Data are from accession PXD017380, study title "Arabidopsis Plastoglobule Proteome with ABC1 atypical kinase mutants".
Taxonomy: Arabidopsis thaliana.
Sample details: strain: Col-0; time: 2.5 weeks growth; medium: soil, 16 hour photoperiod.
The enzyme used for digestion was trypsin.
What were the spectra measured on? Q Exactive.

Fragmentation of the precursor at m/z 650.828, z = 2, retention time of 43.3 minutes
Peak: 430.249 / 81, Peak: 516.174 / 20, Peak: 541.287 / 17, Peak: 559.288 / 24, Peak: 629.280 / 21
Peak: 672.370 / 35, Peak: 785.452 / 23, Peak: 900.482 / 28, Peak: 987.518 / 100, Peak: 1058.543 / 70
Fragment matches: 430.249: y3 | 559.288: y4 | 672.370: y5 | 785.452: y6 | 900.482: y7 | 987.518: y8 | 1058.543: y9 | 629.280: b6 | 541.287: y4-H2O
Peptide call: (+42.01)-AEASDLLEWPK
Probability: 99%
Runners-up: nothing close
Elemental formula: C59H89N13O20; Theoretical neutral mass: 1299.6347 Da; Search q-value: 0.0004; Neutral mass: 1299.641 Da